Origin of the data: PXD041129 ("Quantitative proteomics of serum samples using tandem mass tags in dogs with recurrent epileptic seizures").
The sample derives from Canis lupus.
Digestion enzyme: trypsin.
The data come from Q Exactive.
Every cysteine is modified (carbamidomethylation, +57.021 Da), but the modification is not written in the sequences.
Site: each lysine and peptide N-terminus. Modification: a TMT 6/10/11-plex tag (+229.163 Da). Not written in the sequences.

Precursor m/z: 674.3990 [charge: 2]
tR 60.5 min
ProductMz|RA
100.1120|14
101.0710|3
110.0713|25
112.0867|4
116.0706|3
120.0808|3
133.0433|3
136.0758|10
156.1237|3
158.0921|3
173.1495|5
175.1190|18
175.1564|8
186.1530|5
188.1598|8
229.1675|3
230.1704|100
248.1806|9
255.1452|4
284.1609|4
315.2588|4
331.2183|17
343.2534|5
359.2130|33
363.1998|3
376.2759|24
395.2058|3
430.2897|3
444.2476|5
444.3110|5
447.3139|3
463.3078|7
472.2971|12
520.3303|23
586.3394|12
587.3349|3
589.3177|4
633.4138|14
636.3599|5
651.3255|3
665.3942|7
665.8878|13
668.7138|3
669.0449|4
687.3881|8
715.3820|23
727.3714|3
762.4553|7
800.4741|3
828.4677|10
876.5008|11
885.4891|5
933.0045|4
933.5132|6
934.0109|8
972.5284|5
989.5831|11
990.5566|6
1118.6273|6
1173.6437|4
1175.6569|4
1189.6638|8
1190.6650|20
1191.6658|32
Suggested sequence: ELNELGSK
Conf.: 99%
PTMs: only the fixed ones
Mass error: +1.7 ppm
Share of listed intensity explained: 54%
Neutral mass: 1346.783 Da
Order taken from the database: none
Peaks accounted for:
230.1704 tag ion
331.2183 a1+
359.2130 b1+
376.2759 y1+
463.3078 y2+
472.2971 b2+
520.3303 y3+
586.3394 b3+
633.4138 y4+
665.3942 parent-H2O++
665.8878 parent-NH3++
687.3881 a4+
715.3820 b4+
762.4553 y5+
800.4741 a5+
828.4677 b5+
876.5008 y6+
885.4891 b6+
972.5284 b7+
989.5831 y7+